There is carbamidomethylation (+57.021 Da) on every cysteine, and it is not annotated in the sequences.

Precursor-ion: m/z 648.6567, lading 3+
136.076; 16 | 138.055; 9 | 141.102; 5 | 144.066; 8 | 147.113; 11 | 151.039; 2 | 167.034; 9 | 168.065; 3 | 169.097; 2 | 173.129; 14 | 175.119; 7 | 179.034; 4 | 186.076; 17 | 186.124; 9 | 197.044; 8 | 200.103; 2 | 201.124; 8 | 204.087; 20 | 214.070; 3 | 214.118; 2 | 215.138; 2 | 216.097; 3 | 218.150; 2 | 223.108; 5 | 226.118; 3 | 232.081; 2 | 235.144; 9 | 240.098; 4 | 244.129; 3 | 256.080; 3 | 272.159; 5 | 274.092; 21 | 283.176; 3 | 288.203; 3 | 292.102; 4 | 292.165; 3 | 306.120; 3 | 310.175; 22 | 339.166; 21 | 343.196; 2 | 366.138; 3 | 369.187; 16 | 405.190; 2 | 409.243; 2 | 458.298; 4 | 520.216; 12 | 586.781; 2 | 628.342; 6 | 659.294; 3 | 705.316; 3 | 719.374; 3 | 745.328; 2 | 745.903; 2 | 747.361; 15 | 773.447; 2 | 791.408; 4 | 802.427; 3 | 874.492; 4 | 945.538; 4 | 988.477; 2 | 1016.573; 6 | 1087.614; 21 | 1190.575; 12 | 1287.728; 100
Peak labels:
138.055	HexNAc fragment oxonium
144.066	HexNAc fragment oxonium
147.113	y1
168.065	HexNAc-2H2O oxonium
173.129	a2
186.076	HexNAc-H2O oxonium
186.124	internal GK
201.124	b2
204.087	HexNAc oxonium
214.118	internal AAA
218.150	y2
226.118	internal AAT-H2O
244.129	internal AAT
272.159	b3
274.092	NeuAc-H2O oxonium
292.102	NeuAc oxonium
343.196	b4
366.138	HexHexNAc oxonium
745.903	Y1²⁺
773.447	y7
874.492	y8
945.538	y9
1016.573	y10
1087.614	y11
1287.728	Y0
Proposed peptide: SLAAATGKQELAK and O-linked sugar of composition HexNAc1Hex1NeuAc1 (+656.228 Da), position not fixed by the fragments
Match confidence: very likely

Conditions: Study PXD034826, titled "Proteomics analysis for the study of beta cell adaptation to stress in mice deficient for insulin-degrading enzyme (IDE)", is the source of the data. The biological source of the sample is Mus musculus. Experimental condition: strain: NOD; material: pancreatic islets. Digestion protease: trypsin. Tandem mass spectra were obtained on timsTOF. Multiply charged fragments may be listed at their singly charged m/z, since the data were charge-deconvoluted.